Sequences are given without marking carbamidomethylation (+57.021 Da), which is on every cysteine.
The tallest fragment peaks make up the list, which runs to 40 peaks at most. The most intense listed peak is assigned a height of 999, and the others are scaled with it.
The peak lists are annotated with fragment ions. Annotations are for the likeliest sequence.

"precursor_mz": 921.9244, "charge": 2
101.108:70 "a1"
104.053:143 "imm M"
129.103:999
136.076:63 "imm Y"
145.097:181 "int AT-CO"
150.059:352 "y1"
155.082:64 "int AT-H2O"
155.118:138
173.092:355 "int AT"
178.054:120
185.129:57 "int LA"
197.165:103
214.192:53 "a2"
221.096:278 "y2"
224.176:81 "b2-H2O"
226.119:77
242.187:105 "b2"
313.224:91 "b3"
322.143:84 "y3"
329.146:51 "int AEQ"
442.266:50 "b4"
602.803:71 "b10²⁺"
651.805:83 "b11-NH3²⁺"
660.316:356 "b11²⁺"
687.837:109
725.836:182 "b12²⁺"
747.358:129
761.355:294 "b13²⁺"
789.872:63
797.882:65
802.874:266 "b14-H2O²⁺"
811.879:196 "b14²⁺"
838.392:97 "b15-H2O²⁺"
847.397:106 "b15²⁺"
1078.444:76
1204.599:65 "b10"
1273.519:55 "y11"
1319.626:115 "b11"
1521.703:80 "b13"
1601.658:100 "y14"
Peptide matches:
1. KLAEQAERYDDMATAM, secure, 99%
Formula: C76H123N21O28S2 | Calculated mass: 1841.8288 Da | Intensity explained: 69% | Bonds covered: 10 of 15 | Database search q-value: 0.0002 | Precursor neutral mass: 1841.834 Da

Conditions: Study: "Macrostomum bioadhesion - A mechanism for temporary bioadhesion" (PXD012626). Material from Macrostomum lignano was analysed. The study identifies the proteins behind temporary adhesion in the flatworm Macrostomum lignano. Adhesive footprints from intact and tail-amputated worms, deglycosylated tail tissue, and lectin PNA pull-downs with blocked-lectin controls were analysed by LC-MS/MS after digestion with different proteases. Recorded for this sample: strain: DV1; material: tail tissue; extract: deglycosylated. Protein cleavage by Lys-N. Run on Q Exactive, fragmented with HCD.